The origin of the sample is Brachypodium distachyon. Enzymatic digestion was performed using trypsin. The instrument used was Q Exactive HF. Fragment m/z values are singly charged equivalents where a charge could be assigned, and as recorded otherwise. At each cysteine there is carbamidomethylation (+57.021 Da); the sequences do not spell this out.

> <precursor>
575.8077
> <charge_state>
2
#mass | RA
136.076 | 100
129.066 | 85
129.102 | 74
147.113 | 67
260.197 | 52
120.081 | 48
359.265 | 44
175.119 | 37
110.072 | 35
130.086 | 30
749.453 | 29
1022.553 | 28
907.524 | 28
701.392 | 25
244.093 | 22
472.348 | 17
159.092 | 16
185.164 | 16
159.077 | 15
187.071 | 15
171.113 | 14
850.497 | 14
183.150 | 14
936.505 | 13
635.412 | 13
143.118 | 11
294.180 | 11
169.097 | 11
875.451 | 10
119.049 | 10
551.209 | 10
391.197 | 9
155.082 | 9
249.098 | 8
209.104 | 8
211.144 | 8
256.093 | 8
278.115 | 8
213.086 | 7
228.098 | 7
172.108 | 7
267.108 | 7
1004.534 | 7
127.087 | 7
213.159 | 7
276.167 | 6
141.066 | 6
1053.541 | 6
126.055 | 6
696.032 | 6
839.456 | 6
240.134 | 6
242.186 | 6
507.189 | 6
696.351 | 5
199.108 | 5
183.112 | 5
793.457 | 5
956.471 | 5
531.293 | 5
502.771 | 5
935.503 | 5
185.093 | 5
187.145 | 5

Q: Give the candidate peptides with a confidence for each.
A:
- GADGTNYIVLK | 99%

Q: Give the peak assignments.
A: b2 = 129.066 | y1-18 = 129.102 | y1-17 = 130.086 | imm Y = 136.076 | internal GT-18 = 141.066 | y1 = 147.113 | internal GT = 159.077 | internal IV-28 = 185.164 | internal AD = 187.071 | internal IV = 213.159 | y2-18 = 242.186 | b3 = 244.093 | y2 = 260.197 | internal NY = 278.115 | y3 = 359.265 | internal NYI = 391.197 | y4 = 472.348 | y9-18^2 = 502.771 | y5 = 635.412 | y6 = 749.453 | y7 = 850.497 | y8 = 907.524 | y9-18 = 1004.534 | y9 = 1022.553

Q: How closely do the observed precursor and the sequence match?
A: We calculate m/z 575.8088, so the error is -1.9 ppm.

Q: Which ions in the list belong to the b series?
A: b2 and b3.

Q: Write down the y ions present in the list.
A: y1, y2, y3, y4, y5, y6, y7, y8 and y9.

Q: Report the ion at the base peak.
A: That peak, m/z 136.076, is imm Y: the immonium ion of tyrosine.